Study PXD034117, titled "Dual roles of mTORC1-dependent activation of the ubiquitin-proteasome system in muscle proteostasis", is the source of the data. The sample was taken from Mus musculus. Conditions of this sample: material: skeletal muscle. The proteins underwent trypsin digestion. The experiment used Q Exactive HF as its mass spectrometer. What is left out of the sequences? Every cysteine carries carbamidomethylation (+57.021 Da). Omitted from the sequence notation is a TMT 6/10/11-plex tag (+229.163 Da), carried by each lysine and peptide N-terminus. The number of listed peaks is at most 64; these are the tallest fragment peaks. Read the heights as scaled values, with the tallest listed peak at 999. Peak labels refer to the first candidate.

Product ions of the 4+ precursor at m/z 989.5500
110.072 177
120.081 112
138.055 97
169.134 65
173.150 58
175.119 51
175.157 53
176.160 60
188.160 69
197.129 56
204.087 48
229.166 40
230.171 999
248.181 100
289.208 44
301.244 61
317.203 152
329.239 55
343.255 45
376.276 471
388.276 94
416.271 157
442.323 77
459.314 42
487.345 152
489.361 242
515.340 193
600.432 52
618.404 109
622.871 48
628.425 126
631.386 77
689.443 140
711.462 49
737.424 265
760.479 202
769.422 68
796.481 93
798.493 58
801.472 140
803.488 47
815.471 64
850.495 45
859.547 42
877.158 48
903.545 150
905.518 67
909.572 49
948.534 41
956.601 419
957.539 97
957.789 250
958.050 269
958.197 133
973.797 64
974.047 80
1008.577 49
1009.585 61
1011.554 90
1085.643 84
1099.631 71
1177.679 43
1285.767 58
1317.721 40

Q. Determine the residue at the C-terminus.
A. That is lysine (K).

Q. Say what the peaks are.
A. 376.276 (y1) | 489.361 (y2) | 618.404 (y3) | 689.443 (y4) | 760.479 (y5) | 859.547 (y6) | 956.601 (y7) | 1085.643 (y8) | 1285.767 (y10) | 903.545 (y12++) | 1009.585 (y14++) | 317.203 (b1) | 416.271 (b2) | 515.340 (b3) | 628.425 (b4) | 769.422 (b12++) | 711.462 (b5-CH4SO) | 798.493 (b6-CH4SO) | 289.208 (a1) | 388.276 (a2) | 487.345 (a3) | 600.432 (a4) | 169.134 (int. VP-CO) | 197.129 (int. VP) | 110.072 (Imm-H) | 230.171 (whole tag)

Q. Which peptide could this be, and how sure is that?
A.
- SVVLM(ox)SHLGRPDGVPM(ox)PDKYSLEPVAAELK, 0.99